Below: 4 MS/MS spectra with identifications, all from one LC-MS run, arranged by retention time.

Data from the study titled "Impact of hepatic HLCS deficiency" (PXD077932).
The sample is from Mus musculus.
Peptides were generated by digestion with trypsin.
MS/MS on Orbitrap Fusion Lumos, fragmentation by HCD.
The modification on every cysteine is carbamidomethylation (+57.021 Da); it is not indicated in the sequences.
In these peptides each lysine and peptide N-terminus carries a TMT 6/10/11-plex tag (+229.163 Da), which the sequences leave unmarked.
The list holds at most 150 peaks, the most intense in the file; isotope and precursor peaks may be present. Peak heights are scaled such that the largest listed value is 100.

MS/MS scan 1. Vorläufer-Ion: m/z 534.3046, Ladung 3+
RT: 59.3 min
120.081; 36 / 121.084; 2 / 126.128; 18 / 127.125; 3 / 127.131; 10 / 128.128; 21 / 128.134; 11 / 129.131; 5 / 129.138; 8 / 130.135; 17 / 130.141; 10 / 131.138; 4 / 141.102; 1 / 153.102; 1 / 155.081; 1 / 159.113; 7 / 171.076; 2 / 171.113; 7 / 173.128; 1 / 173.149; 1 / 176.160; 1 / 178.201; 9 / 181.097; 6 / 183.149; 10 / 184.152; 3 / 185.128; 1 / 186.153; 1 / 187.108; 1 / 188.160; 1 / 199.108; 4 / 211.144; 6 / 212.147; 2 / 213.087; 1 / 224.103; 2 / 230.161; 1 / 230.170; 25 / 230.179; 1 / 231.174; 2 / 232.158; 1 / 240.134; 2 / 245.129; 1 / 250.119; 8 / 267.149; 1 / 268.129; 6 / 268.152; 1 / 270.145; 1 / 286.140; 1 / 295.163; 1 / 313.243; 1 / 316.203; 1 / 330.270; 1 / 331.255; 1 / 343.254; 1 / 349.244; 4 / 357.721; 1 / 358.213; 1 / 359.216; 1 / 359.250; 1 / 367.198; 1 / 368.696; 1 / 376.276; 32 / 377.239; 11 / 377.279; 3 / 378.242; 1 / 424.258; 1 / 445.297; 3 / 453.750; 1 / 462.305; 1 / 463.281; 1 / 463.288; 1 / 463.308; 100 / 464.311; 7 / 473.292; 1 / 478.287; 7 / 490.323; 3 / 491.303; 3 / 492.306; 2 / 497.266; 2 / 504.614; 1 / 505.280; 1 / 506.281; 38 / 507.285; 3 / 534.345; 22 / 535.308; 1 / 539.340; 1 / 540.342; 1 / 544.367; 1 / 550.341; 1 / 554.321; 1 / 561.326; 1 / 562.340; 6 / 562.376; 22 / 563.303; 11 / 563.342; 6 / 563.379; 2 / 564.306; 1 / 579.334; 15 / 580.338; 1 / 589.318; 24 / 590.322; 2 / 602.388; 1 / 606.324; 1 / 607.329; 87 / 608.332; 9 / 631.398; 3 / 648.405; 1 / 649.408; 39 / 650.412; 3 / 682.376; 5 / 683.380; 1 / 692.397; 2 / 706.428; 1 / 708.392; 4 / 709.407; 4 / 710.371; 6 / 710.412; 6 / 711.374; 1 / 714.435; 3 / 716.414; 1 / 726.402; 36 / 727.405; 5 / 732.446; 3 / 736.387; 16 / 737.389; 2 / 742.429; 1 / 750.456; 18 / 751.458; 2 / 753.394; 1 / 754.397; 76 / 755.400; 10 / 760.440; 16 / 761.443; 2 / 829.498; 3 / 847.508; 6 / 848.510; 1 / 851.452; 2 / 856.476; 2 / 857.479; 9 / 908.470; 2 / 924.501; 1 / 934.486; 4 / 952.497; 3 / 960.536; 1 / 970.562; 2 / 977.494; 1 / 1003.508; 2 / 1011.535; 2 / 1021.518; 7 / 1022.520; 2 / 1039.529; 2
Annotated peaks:
376.276 y1 +K
463.308 y2 +S
232.158 y2^2
562.376 y3 +V
649.408 y4 +S
750.456 y5 +T
847.508 y6 +P
424.258 y6^2
377.239 b1 +F
506.281 b2 +E
607.329 b3 +T
754.397 b4 +F
851.452 b5 +P
952.497 b6 +T
1039.529 b7 +S
359.250 y1-NH3
445.297 y2-H2O
544.367 y3-H2O
631.398 y4-H2O
316.203 y4-H2O^2
732.446 y5-H2O
829.498 y6-H2O
589.318 b3-H2O
736.387 b4-H2O
934.486 b6-H2O
1021.518 b7-H2O
349.244 a1
478.287 a2
579.334 a3
726.402 a4
924.501 a6
1011.535 a7
159.113 SV-CO internal
171.113 PT-CO internal
181.097 PT-H2O internal
187.108 SV internal
199.108 PT internal
245.129 FP internal
268.129 PTS-H2O internal
286.140 PTS internal
120.081 imm(F)
230.170 tag ion
126.128 reporter
127.125 reporter
127.131 reporter
128.128 reporter
128.134 reporter
129.131 reporter
129.138 reporter
130.135 reporter
130.141 reporter
131.138 reporter
121.084 imm(F) M+1
231.174 tag ion M+1
377.279 y1 M+1
378.242 b1 M+1
464.311 y2 M+1
507.285 b2 M+1
563.379 y3 M+1
580.338 a3 M+1
590.322 b3-H2O M+1
608.332 b3 M+1
650.412 y4 M+1
727.405 a4 M+1
737.389 b4-H2O M+1
751.458 y5 M+1
755.400 b4 M+1
848.510 y6 M+1
1022.520 b7-H2O M+1
Candidates, best first: {"FETFPTSVSK": 0.99}

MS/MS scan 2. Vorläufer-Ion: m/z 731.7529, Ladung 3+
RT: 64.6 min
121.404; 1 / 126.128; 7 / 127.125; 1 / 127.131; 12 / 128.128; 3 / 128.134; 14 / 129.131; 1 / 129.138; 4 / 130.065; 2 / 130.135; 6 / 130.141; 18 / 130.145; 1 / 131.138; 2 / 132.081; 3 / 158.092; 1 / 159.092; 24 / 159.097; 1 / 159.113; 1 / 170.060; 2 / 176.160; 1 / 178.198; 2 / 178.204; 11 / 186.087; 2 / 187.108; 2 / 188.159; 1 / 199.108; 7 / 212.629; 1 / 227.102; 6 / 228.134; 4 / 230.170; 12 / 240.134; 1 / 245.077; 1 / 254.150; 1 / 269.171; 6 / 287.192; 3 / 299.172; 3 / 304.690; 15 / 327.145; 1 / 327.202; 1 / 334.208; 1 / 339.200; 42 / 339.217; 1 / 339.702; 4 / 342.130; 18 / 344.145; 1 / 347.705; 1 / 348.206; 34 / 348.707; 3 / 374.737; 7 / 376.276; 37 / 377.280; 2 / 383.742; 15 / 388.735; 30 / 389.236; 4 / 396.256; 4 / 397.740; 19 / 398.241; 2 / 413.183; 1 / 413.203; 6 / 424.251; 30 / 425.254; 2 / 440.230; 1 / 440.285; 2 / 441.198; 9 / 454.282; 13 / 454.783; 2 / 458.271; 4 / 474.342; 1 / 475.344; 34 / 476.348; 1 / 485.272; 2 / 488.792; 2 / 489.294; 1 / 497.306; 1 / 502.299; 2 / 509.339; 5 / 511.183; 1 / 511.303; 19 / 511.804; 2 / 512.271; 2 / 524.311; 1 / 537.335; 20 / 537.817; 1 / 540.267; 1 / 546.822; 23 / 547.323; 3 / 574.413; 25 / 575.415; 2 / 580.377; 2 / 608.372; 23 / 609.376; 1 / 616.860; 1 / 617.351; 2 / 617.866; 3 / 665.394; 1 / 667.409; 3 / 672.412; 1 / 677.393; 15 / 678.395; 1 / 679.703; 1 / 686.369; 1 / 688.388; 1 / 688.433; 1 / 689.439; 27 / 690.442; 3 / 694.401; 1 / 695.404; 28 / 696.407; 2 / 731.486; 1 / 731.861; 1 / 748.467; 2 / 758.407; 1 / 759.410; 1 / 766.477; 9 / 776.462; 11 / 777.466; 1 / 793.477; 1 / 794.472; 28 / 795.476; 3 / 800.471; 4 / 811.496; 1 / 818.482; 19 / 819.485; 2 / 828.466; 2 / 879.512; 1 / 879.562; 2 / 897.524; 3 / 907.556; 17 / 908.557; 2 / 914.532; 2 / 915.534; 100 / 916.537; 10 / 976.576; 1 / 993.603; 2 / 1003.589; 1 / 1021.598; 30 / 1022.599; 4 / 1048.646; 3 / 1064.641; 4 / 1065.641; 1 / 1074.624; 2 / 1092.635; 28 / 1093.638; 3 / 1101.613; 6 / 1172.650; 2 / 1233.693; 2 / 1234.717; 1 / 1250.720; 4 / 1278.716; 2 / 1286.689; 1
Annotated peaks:
376.276 y1 +K
475.344 y2 +V
574.413 y3 +V
689.439 y4 +D
818.482 y5 +E
915.534 y6 +P
458.271 y6^2
1101.613 y7 +W
1172.650 y8 +A
1286.689 y9 +N
287.192 b1 +G
424.251 b2 +H
212.629 b2^2
537.335 b3 +I
269.171 b3^2
608.372 b4 +A
304.690 b4^2
695.404 b5 +S
348.206 b5^2
794.472 b6 +V
397.740 b6^2
907.556 b7 +L
454.282 b7^2
1021.598 b8 +N
511.303 b8^2
1092.635 b9 +A
546.822 b9^2
1278.716 b10 +W
688.388 b11^2 +P
672.412 y4-NH3
800.471 y5-H2O
897.524 y6-H2O
677.393 b5-H2O
339.200 b5-H2O^2
776.462 b6-H2O
388.735 b6-H2O^2
1003.589 b8-H2O
502.299 b8-H2O^2
1074.624 b9-H2O
537.817 b9-H2O^2
396.256 a2
509.339 a3
580.377 a4
667.409 a5
766.477 a6
879.562 a7
993.603 a8
1064.641 a9
1250.720 a10
158.092 NA-CO internal
159.113 SV-CO internal
186.087 NA internal
187.108 SV internal
199.108 PE-CO internal
227.102 PE internal
228.134 LN internal
245.077 ED internal
299.172 LNA internal
327.202 VLN internal
342.130 PED internal
344.145 EDV internal
398.241 VLNA internal
413.183 WPE internal
441.198 PEDV internal
540.267 PEDVV internal
159.092 imm(W)
230.170 tag ion
126.128 reporter
127.125 reporter
127.131 reporter
128.128 reporter
128.134 reporter
129.131 reporter
129.138 reporter
130.135 reporter
130.141 reporter
130.145 reporter
131.138 reporter
339.702 b5-H2O^2 M+1
348.707 b5^2 M+1
377.280 y1 M+1
389.236 b6-H2O^2 M+1
425.254 b2 M+1
454.783 b7^2 M+1
476.348 y2 M+1
511.804 b8^2 M+1
547.323 b9^2 M+1
575.415 y3 M+1
609.376 b4 M+1
678.395 b5-H2O M+1
690.442 y4 M+1
696.407 b5 M+1
777.466 b6-H2O M+1
795.476 b6 M+1
819.485 y5 M+1
908.557 b7 M+1
916.537 y6 M+1
1022.599 b8 M+1
1065.641 a9 M+1
1093.638 b9 M+1
Candidates, best first: {"GHIASVLNAWPEDVVK": 0.99}

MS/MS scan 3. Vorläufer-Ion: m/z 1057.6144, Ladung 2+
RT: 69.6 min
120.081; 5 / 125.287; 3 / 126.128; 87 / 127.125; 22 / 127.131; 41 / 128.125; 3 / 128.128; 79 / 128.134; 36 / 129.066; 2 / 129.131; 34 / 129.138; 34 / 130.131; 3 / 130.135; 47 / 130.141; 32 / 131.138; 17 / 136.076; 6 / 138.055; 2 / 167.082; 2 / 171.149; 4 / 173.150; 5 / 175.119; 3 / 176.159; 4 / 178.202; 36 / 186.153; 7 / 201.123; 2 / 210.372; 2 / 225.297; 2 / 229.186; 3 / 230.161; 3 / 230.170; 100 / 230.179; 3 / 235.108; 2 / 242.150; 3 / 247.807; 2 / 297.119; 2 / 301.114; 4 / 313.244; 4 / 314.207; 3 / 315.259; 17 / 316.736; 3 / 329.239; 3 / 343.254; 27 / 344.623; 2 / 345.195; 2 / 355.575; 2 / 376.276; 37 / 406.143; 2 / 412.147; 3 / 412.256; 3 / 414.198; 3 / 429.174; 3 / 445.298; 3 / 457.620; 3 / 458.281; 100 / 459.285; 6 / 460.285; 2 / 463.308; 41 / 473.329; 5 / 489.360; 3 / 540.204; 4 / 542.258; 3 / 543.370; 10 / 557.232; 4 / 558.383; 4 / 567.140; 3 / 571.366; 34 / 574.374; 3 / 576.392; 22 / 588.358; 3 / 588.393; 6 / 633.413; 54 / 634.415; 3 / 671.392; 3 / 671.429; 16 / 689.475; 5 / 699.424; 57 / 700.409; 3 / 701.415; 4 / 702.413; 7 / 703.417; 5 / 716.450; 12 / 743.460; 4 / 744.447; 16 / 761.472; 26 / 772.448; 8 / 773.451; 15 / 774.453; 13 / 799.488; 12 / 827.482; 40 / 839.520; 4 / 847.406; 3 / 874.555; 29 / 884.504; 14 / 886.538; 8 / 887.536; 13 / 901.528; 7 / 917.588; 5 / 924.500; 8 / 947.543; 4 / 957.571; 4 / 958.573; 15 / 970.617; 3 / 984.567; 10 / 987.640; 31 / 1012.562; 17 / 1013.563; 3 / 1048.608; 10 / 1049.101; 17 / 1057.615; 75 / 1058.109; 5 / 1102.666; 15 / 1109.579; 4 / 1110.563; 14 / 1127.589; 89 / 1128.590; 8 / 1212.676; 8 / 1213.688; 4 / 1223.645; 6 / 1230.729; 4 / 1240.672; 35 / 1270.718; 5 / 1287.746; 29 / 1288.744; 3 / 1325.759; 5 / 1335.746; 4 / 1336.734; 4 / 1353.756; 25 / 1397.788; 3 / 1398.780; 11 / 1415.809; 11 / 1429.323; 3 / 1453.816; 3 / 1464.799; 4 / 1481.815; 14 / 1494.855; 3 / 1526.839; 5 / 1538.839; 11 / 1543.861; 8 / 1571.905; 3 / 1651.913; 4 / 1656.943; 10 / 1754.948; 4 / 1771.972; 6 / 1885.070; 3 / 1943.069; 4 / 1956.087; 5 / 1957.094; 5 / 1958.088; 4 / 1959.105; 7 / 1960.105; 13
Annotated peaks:
376.276 y1 +K
463.308 y2 +S
576.392 y3 +L
633.413 y4 +G
761.472 y5 +Q
874.555 y6 +L
987.640 y7 +L
1102.666 y8 +D
1230.729 y9 +Q
1287.746 y10 +G
1415.809 y11 +Q
1543.861 y12 +Q
1656.943 y13 +L
1771.972 y14 +D
343.254 b1 +L
458.281 b2 +D
571.366 b3 +L
699.424 b4 +Q
827.482 b5 +Q
884.504 b6 +G
1012.562 b7 +Q
1127.589 b8 +D
1240.672 b9 +L
1353.756 b10 +L
1481.815 b11 +Q
1538.839 b12 +G
1651.913 b13 +L
445.298 y2-H2O
558.383 y3-H2O
743.460 y5-H2O
744.447 y5-NH3
970.617 y7-NH3
1270.718 y10-NH3
1397.788 y11-H2O
1398.780 y11-NH3
1526.839 y12-NH3
1754.948 y14-NH3
1109.579 b8-H2O
1110.563 b8-NH3
1223.645 b9-NH3
1335.746 b10-H2O
1464.799 b11-NH3
315.259 a1
543.370 a3
671.429 a4
799.488 a5
984.567 a7
1212.676 a9
1325.759 a10
1453.816 a11
1048.608 precursor-H2O^2
1049.101 precursor-NH3^2
1057.615 precursor^2
201.123 LS internal
242.150 LQ internal
301.114 GQD internal
412.256 LLQG internal
414.198 GQDL internal
429.174 QGQD internal
230.170 tag ion
126.128 reporter
127.125 reporter
127.131 reporter
128.125 reporter
128.128 reporter
128.134 reporter
129.131 reporter
129.138 reporter
130.131 reporter
130.135 reporter
130.141 reporter
131.138 reporter
459.285 b2 M+1
460.285 b2 M+2
634.415 y4 M+1
1013.563 b7 M+1
1058.109 precursor^2 M+1
1128.590 b8 M+1
1213.688 a9 M+1
1288.744 y10 M+1
Candidates, best first: {"LDLQQGQDLLQGLSK": 0.99}

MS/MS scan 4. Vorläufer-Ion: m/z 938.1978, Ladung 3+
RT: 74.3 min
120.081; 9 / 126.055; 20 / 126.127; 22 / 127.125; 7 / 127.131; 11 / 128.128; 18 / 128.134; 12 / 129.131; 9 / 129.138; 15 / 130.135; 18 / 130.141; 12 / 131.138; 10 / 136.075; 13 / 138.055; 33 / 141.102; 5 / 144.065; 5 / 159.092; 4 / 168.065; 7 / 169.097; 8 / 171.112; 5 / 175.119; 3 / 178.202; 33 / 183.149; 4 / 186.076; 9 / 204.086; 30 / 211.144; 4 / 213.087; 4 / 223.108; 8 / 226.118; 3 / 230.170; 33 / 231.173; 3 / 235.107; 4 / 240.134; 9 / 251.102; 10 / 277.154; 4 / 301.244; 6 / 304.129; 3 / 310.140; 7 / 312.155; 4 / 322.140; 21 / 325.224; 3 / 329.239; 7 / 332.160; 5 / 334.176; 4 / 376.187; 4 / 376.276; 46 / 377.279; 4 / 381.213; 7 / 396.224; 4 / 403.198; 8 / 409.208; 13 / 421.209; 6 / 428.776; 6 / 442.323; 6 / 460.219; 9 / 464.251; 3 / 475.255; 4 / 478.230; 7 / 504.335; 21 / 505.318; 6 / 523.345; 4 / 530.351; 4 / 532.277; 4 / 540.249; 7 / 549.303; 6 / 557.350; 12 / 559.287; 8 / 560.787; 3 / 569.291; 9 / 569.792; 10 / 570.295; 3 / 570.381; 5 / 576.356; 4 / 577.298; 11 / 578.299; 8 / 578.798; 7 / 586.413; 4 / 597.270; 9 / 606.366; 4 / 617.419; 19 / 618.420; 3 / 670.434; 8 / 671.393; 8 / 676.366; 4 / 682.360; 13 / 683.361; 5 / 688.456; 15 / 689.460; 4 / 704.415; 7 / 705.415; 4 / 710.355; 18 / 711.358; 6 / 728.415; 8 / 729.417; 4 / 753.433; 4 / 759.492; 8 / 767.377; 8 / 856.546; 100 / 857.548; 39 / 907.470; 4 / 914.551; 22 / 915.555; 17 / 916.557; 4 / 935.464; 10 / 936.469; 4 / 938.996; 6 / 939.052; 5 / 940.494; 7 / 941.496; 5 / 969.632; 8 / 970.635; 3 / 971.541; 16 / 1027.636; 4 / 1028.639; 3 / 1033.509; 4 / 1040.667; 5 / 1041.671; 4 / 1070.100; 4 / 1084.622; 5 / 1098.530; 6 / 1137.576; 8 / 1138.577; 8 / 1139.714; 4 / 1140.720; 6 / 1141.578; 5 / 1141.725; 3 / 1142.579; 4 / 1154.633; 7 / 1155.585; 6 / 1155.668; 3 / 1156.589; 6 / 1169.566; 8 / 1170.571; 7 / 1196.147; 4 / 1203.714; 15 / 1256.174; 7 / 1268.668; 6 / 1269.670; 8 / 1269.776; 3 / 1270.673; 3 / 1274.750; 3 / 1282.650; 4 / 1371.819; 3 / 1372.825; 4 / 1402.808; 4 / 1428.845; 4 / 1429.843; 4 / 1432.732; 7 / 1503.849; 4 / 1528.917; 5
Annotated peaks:
376.276 y1 +K
505.318 y2 +E
576.356 y3 +A
704.415 y5 +GA
914.551 y7 +PL
1027.636 y8 +I
1140.720 y9 +I
329.239 b1 +V
442.323 b2 +L
671.393 b5 +GGD
728.415 b6 +G
940.494 b8 +PD
1155.585 b10 +QS
1268.668 b11 +I
1137.576 b10-H2O
301.244 a1
136.075 imm(Y)
230.170 tag ion
126.127 reporter
127.125 reporter
127.131 reporter
128.128 reporter
128.134 reporter
129.131 reporter
129.138 reporter
130.135 reporter
130.141 reporter
131.138 reporter
231.173 tag ion M+1
377.279 y1 M+1
705.415 y5 M+1
729.417 b6 M+1
915.555 y7 M+1
916.557 y7 M+2
941.496 b8 M+1
1028.639 y8 M+1
1138.577 b10-H2O M+1
1141.725 y9 M+1
1156.589 b10 M+1
1269.670 b11 M+1
1270.673 b11 M+2
Candidates, best first: {"VLGGDGPDQSIYIGAIIPLGAAEK": 0.99}